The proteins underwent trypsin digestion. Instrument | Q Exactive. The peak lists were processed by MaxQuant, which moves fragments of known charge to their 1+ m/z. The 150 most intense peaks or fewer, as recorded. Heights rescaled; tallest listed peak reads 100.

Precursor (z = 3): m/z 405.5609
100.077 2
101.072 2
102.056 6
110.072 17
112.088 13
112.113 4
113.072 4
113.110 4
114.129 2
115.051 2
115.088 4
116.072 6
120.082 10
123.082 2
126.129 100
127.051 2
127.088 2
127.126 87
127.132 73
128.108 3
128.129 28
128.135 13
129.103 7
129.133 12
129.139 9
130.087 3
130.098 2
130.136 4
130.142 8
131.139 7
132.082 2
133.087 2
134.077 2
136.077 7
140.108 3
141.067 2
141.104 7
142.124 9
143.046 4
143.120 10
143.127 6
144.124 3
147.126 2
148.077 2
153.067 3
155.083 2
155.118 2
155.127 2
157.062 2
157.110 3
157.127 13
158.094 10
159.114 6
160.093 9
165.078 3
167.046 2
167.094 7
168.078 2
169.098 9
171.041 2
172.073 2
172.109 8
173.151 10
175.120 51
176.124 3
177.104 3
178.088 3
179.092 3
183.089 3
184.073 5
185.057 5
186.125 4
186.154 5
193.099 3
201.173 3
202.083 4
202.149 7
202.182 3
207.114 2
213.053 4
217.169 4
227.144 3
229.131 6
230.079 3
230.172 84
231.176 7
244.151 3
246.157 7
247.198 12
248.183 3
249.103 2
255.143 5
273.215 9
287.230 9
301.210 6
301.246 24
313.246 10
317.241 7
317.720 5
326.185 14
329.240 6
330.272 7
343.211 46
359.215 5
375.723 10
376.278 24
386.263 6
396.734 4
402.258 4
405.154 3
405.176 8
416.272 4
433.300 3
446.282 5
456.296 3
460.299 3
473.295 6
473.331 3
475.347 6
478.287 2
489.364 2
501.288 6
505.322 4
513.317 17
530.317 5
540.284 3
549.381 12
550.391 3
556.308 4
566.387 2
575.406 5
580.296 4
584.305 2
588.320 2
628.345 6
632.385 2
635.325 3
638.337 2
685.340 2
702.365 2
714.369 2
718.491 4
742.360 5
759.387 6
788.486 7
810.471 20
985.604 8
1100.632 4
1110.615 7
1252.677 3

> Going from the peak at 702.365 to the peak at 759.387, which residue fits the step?
It works out to 57.022, which fits glycine (G) (residue mass 57.021).

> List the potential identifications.
NDK[+229.1629]DGIPAR [almost certain]

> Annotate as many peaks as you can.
{"112.088": "immonium R-NH3", "126.129": "reporter", "127.126": "reporter", "127.132": "reporter", "128.129": "reporter", "128.135": "reporter", "129.133": "reporter", "129.139": "reporter", "130.136": "reporter", "130.142": "reporter", "131.139": "reporter", "157.110": "y1-H2O", "158.094": "y1-NH3", "172.109": "y3++", "175.120": "y1", "176.124": "y1 iso1", "202.083": "a2", "213.053": "b2-NH3", "229.131": "y2-NH3", "230.079": "b2", "230.172": "cleaved tag", "231.176": "cleaved tag iso1", "246.157": "y2", "326.185": "y3-NH3", "343.211": "y3", "456.296": "y4", "513.317": "y5", "530.317": "internal K[+229.1629]DG", "588.320": "internal DK[+229.1629]D", "628.345": "y6", "685.340": "b4-NH3", "702.365": "b4", "742.360": "b5-NH3", "759.387": "b5", "985.604": "y7", "1100.632": "y8"}